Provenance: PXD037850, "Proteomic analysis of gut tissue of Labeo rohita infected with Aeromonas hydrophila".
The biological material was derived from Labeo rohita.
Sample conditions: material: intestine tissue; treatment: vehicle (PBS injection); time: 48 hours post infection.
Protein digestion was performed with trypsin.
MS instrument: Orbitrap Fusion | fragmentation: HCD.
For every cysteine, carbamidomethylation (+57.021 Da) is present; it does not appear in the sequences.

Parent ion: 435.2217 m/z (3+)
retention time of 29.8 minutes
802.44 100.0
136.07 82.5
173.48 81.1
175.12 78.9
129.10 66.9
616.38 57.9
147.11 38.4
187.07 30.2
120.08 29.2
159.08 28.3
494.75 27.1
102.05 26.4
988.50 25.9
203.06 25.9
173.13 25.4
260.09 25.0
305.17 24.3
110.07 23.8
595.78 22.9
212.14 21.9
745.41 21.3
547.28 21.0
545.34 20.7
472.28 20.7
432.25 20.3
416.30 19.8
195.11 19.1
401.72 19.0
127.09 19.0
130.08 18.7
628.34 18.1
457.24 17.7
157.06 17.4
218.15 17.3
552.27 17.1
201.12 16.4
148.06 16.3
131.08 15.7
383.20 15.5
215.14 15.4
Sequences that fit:
- ISDGEGEAELKR [99%]
Modified residues: none; Calculated mass: 1302.6416 Da; Error: +1.3 ppm; Cleavages seen: 9 of 11; Organism: Labeo rohita; Neutral mass: 1302.643 Da; Residues the ladder does not order: G4-E5, L10-K11
Fragment ions: 802.44: y7; 175.12: y1; 616.38: y5; 494.75: y9 2+; 102.05: Imm-E; 988.50: y9; 173.13: a2; 260.09: internal SDG; 595.78: y11 2+; 745.41: y6; 545.34: y4; 416.30: y3; 401.72: y7 2+; 457.24: y8-H2O 2+; 552.27: y10 2+; 201.12: b2